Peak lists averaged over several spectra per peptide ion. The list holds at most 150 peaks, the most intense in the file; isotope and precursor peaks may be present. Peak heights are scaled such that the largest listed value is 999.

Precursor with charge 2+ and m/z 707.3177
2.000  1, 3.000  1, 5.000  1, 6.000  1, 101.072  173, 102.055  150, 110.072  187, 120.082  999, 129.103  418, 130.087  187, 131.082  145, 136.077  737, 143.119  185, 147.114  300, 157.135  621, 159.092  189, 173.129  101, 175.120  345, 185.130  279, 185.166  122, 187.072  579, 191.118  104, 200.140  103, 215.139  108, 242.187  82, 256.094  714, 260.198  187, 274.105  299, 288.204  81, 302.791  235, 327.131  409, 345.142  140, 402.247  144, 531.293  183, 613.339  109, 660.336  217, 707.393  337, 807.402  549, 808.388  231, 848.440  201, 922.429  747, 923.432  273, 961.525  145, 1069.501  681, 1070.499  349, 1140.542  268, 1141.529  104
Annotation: 175.12 (y1 +R), 288.20 (y2 +I), 402.25 (y3 +N), 531.29 (y4 +E), 660.34 (y5 +E), 807.40 (y6 +F), 922.43 (y7 +D), 1069.50 (y8 +F), 1140.54 (y9 +A), 187.07 (b2 +DA), 274.11 (b3 +S), 345.14 (b4 +A), 256.09 (b3-H2O), 327.13 (b4-H2O), 102.06 (imm(E)), 120.08 (imm(F)), 923.43 (y7 iso1), 1070.50 (y8 iso1), 1141.53 (y9 iso1)
Match: DASAFDFEENIR
Match confidence: 99%
Runners-up: none
Modifications: none
Theoretical neutral mass: 1412.6208 Da
Matched intensity: 57%
Protein match: Uncharacterized protein YdjI (ydjI, P77704)
Taxon: Escherichia coli
Order not fixed by the main ion series: D1-A2

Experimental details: This sample is of Escherichia coli origin. The spectra were recorded with HCD fragmentation.